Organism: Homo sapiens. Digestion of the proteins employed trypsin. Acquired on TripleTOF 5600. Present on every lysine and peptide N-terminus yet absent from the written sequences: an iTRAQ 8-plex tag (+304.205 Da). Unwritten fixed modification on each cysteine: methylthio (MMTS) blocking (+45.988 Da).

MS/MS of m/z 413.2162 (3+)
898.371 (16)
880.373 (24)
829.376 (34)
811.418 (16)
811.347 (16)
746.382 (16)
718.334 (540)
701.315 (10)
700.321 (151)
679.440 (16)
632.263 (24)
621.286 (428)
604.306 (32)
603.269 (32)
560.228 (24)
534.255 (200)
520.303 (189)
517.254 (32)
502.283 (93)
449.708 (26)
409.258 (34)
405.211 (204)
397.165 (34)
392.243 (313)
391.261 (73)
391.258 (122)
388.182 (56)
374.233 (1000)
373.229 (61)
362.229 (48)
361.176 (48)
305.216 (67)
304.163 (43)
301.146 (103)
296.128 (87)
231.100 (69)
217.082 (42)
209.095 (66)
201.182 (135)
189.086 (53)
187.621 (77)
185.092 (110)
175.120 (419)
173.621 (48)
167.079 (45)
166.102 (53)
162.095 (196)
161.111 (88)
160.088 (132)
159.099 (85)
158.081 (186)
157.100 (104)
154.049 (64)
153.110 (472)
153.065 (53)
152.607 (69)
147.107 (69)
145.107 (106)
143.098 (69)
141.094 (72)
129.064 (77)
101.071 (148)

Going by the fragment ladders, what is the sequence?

Since the precursor at m/z 413.2162 has charge 3+, its neutral mass is 1236.627 Da.

y ladder, read from the C-terminal end, beginning with water plus a proton (19.018):
y1 175.120: +156.102 = R
y2 304.163: +129.043 = E
y3 405.211: +101.048 = T
y4 534.255: +129.044 = E
y5 621.286: +87.031 = S
y6 718.334: +97.048 = P
The gap from the last y ion to the whole peptide (MH+) is 519.30, which corresponds to maybe N + T, or Q + S, after taking off the terminal +304.21; order not shown

b series | from N-terminus | start H+ (1.007):
b1 392.243: +391.236 = S with the terminal +304.21
b2 520.303: +128.060 = Q

Result: SQPSETER, 1236.625 Da (calculated).

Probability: 99%
Peaks accounted for: 175.120 y1, 304.163 y2, 405.211 y3, 534.255 y4, 621.286 y5, 718.334 y6, 392.243 b1, 520.303 b2, 388.182 y3-NH3, 603.269 y5-H2O, 700.321 y6-H2O, 701.315 y6-NH3, 829.376 y7-NH3, 101.071 immonium Q, 305.216 tag ion